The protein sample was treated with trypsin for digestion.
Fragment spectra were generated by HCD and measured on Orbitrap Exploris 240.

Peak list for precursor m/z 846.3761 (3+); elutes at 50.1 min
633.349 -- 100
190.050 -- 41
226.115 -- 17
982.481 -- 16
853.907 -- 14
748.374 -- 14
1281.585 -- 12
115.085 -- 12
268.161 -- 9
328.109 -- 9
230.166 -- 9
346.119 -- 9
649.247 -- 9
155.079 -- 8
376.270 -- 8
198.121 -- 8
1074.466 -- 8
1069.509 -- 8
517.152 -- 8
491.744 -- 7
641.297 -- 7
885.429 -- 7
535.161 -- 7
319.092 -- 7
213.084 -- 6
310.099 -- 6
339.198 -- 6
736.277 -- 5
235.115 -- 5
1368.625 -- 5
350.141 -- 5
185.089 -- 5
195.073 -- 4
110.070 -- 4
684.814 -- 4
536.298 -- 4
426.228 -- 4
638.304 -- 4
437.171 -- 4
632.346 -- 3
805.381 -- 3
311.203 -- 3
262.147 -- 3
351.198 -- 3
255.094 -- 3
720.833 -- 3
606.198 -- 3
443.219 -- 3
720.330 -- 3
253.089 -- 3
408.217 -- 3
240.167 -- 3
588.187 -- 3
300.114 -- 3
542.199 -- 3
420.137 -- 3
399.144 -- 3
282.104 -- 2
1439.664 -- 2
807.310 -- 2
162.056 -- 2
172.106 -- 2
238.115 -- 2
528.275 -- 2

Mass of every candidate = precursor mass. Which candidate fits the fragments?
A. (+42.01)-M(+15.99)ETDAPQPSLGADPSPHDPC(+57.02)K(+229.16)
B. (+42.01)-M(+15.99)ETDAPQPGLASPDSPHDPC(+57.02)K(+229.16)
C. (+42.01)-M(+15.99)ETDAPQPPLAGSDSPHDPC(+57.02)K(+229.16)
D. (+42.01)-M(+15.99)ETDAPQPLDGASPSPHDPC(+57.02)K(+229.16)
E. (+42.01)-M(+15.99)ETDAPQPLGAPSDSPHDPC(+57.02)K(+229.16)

(B)

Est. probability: 0.99
Labelled peaks: immonium H 110.07, internal-PG 155.08, a1 162.06, internal-SP 185.09, b1 190.05, internal-PQ-CO 198.12, internal-PD 213.08, internal-PQ 226.12, whole tag 230.17, internal-PH 235.12, internal-HD 253.09, b2-CH4SO 255.09, internal-PGL 268.16, internal-SPD-H2O 282.10, internal-SPD 300.11, b2 319.09, internal-ETD-H2O 328.11, internal-PGLA 339.20, internal-ETD 346.12, internal-PHD 350.14, y1 376.27, b3 420.14, internal-PGLAS 426.23, internal-DSPH 437.17, y5++ 443.22, y6++ 491.74, b4-H2O 517.15, b4 535.16, y2 536.30, b5-CH4SO 542.20, b5-H2O 588.19, b5 606.20, y3 633.35, y9++ 641.30, internal-PDSPHD 649.25, y10++ 684.81, y11++ 720.33, y11++ M+1 720.83, y4 748.37, y13++ 805.38, y14++ 853.91, y5 885.43, y6 982.48, y7 1069.51, y9 1281.59, y10 1368.63, y11 1439.66